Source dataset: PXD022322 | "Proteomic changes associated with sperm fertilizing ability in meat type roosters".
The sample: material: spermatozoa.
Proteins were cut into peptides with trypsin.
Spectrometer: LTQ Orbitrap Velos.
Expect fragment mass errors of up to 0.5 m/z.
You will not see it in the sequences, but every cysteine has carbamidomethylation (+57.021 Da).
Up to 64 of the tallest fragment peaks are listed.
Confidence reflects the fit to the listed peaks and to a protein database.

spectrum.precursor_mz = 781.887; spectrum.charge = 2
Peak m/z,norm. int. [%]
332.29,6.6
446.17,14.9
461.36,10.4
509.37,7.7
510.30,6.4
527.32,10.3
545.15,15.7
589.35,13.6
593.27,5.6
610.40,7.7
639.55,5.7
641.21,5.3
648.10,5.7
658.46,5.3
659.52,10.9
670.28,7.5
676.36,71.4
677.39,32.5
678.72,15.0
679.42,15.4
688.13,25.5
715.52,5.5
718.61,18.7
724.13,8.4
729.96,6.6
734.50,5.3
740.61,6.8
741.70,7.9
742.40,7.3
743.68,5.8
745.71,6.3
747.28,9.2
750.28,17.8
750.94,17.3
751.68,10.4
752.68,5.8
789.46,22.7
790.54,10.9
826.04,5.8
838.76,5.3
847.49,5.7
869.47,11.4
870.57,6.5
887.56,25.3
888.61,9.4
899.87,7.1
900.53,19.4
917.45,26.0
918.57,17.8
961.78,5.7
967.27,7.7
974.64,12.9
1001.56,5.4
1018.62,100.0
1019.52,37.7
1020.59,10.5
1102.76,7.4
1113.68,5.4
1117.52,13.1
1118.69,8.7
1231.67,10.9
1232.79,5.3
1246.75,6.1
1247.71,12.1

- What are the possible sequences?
  TSQEVTQLSQEGQK (confident, 99%)

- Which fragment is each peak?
  332.29 = y3, 461.36 = y4, 589.35 = y5, 676.36 = y6, 789.46 = y7, 917.45 = y8, 1018.62 = y9, 1117.52 = y10, 1246.75 = y11, 688.13 = y12^2+, 446.17 = b4, 545.15 = b5, 887.56 = b8, 974.64 = b9, 1102.76 = b10, 1231.67 = b11, 658.46 = y6-H2O, 900.53 = y8-NH3, 1001.56 = y9-NH3, 527.32 = b5-H2O, 869.47 = b8-H2O, 677.39 = y6 iso1, 790.54 = y7 iso1, 888.61 = b8 iso1, 918.57 = y8 iso1, 1019.52 = y9 iso1, 1118.69 = y10 iso1, 1232.79 = b11 iso1